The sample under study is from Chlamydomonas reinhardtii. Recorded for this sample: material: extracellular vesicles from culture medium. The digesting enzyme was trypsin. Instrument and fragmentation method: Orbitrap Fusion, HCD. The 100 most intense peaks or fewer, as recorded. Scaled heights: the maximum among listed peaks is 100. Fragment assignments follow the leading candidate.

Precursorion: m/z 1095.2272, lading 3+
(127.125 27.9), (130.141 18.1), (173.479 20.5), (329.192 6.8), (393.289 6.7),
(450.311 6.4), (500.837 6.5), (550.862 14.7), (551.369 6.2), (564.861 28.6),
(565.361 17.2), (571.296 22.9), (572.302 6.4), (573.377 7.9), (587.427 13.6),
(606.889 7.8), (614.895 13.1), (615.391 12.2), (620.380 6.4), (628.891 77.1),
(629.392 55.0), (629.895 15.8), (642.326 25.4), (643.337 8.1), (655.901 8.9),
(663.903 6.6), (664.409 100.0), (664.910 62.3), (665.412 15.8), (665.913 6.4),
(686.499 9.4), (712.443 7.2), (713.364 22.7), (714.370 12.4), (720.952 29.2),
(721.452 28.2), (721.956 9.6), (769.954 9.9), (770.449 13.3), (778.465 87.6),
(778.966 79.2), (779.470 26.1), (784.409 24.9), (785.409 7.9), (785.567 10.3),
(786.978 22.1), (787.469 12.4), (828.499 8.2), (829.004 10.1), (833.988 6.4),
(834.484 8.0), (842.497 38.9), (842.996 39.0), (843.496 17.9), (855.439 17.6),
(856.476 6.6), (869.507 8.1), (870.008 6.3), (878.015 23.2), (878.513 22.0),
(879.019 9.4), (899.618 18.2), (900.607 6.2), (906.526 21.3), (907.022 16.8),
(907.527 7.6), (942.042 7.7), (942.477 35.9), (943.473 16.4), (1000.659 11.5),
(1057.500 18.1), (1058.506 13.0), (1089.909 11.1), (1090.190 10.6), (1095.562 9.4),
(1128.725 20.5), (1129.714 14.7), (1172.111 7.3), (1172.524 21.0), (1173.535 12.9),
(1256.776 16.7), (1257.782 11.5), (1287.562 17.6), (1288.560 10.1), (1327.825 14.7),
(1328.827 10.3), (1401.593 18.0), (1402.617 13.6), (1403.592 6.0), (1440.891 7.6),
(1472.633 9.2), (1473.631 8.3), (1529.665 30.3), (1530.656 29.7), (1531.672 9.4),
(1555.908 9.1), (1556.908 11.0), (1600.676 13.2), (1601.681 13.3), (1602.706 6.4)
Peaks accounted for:
  127.125 reporter ion
  130.141 reporter ion
  329.192 y3
  393.289 b3²⁺
  450.311 b4²⁺
  500.837 b5²⁺
  564.861 b6²⁺
  565.361 b6²⁺+i
  571.296 y6
  572.302 y6+i
  587.427 b1
  620.380 b7-NH3²⁺
  628.891 b7²⁺
  629.392 b7²⁺+i
  629.895 b7²⁺+2i
  642.326 y7
  655.901 b8-NH3²⁺
  664.409 b8²⁺
  664.910 b8²⁺+i
  665.412 b8²⁺+2i
  665.913 b8²⁺+3i
  686.499 b2
  712.443 b9-NH3²⁺
  713.364 y8
  714.370 y8+i
  720.952 b9²⁺
  721.452 b9²⁺+i
  721.956 b9²⁺+2i
  769.954 b10-NH3²⁺
  770.449 b10-NH3²⁺+i
  778.465 b10²⁺
  778.966 b10²⁺+i
  779.470 b10²⁺+2i
  784.409 y9
  785.409 y9+i
  785.567 b3
  833.988 b11-NH3²⁺
  834.484 b11-NH3²⁺+i
  842.497 b11²⁺
  842.996 b11²⁺+i
  843.496 b11²⁺+2i
  855.439 y10
  869.507 b12-NH3²⁺
  870.008 b12-NH3²⁺+i
  878.015 b12²⁺
  878.513 b12²⁺+i
  879.019 b12²⁺+2i
  899.618 b4
  906.526 b13²⁺
  907.022 b13²⁺+i
  907.527 b13²⁺+2i
  942.042 b14²⁺
  942.477 y11
  943.473 y11+i
  1000.659 b5
  1057.500 y12
  1058.506 y12+i
  1128.725 b6
  1172.524 y13
  1173.535 y13+i
  1256.776 b7
  1257.782 b7+i
  1287.562 y14
  1288.560 y14+i
  1327.825 b8
  1328.827 b8+i
  1401.593 y15
  1440.891 b9
  1472.633 y16
  1473.631 y16+i
  1529.665 y17
  1530.656 y17+i
  1531.672 y17+2i
  1555.908 b10
  1556.908 b10+i
  1600.676 y18
  1601.681 y18+i
Call: [TMT6plex]-K[TMT6plex]VVNTQQALDQAGANDDDSAAAAGGQGPR
Estimated confidence: 99%
Modified residues: a TMT 6/10/11-plex tag on the N-terminus and a TMT 6/10/11-plex tag on K1; Intensity explained: 87%; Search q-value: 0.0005; Source protein: 1,3-beta-glucan synthase (CHLRE_13g574900v5, A0A2K3CZX6)